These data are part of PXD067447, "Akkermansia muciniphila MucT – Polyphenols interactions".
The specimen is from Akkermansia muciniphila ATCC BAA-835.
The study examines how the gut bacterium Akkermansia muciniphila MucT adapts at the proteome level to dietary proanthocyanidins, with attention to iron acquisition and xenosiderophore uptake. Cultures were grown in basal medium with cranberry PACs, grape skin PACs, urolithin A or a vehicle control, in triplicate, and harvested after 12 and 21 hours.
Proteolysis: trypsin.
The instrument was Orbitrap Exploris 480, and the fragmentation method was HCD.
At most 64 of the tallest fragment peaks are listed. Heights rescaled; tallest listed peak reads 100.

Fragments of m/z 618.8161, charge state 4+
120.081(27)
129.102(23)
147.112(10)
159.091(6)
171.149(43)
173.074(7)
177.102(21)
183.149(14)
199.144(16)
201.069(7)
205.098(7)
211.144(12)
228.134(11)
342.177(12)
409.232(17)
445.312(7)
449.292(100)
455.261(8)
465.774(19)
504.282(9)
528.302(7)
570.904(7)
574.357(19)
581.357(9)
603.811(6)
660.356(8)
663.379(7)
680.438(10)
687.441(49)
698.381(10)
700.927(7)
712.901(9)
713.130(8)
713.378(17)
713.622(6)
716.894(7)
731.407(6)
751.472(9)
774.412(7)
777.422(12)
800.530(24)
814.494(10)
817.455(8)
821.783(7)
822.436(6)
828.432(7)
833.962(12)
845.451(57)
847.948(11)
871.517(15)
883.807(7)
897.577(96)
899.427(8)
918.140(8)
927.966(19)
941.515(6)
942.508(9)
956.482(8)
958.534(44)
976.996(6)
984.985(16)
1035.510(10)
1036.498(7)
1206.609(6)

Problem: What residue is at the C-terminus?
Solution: Residue: lysine (K).

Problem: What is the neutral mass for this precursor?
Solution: That works out to 2471.235 Da: (m/z − 1.00728) × 4.

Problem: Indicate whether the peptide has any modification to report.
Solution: No, there is none to report.

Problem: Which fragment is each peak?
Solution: 147.112 y1 +K | 956.482 y8 | 1206.609 y10 +HL | 603.811 y10^2 | 660.356 y11^2 +L | 716.894 y12^2 +L | 774.412 y13^2 +D | 847.948 y14^2 +F | 927.966 y16^2 +GC | 984.985 y17^2 +N | 1035.510 y18^2 +T | 199.144 b2 +VV | 504.282 b5 +GFT | 129.102 y1-18 | 171.149 a2 | 120.081 imm(F)

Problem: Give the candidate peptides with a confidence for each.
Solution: VVGFTNGCFDLLHLGHLHSFMK, very strong
Likely interfering peptide: INNLKDFLPLLEKVAK (3+), giving 228.134 b2 | 342.177 b3 | 445.312 y4 | 455.261 b4 | 574.357 y5 | 687.441 y6 | 698.381 b6 | 800.530 y7 | 845.451 b7 | 897.577 y8 | 958.534 b8